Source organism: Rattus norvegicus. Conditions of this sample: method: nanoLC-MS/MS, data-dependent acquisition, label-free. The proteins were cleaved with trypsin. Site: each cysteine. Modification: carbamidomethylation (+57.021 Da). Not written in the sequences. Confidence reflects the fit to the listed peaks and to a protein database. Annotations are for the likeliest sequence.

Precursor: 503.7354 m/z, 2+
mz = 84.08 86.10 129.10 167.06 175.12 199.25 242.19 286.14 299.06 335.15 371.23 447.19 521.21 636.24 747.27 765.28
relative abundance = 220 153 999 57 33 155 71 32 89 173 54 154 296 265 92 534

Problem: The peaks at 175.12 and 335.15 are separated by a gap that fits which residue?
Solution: Spacing 160.03 -> cysteine (C) with carbamidomethylation, residue mass 160.03.

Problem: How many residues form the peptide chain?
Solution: 8 amino acid residues.

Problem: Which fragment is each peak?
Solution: 175.12 = y1 +R | 335.15 = y2 +C | 521.21 = y4 +GE | 636.24 = y5 +N(deam) | 765.28 = y6 +E | 447.19 = y7++ +K | 242.19 = b2 +IK | 371.23 = b3 +E | 747.27 = y6-H2O | 84.08 = Imm-K-NH3 | 86.10 = Imm-L/I

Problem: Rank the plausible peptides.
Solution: IKEN(deam)GECR (confidence 99%)